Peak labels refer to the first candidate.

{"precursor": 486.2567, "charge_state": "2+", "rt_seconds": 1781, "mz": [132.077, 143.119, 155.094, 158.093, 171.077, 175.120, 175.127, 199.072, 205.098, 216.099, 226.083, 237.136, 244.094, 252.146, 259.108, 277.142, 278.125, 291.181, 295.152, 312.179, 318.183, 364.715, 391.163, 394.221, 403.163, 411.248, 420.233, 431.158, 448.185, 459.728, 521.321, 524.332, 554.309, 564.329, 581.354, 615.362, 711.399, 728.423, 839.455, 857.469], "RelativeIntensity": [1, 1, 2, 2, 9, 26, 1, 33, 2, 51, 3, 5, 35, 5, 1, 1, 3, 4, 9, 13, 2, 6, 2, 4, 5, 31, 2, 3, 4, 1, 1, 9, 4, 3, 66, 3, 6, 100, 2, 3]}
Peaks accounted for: y(1) (175.120); y(2) (312.179); y(3) (411.248); y(4) (524.332); y(5) (581.354); y(5)^2 (291.181); y(6) (728.423); y(6)^2 (364.715); y(7) (857.469); b(2) (244.094); b(3) (391.163); b(4) (448.185); y(1)-17 (158.093); y(2)-17 (295.152); y(3)-17 (394.221); y(5)-17 (564.329); y(6)-17 (711.399); y(7)-18 (839.455); y(7)-18^2 (420.233); b(2)-18 (226.083); a(2) (216.099); FG internal (205.098); VH internal (237.136); FGI internal (318.183)
Peptide candidates:
1. (cam)-GEFGIVHR, 0.85
Theoretical neutral mass: 970.4985 Da
Precursor mass error: +0.4 ppm
Bond coverage: 7 of 7
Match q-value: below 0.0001
From protein: Titin (Ttn, A2ASS6)
Residues: 33049-33056
Species: Mus musculus
Neutral mass: 970.499 Da
Order taken from the database: none

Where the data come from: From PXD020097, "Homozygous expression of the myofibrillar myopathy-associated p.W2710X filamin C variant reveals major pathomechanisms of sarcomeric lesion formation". The biological material was derived from Mus musculus. Recorded for this sample: material: soleus muscle fiber sarcoplasm, laser-microdissected; extract: tryptic digest. Enzymatic digestion was performed using trypsin. Spectrometer: Q Exactive.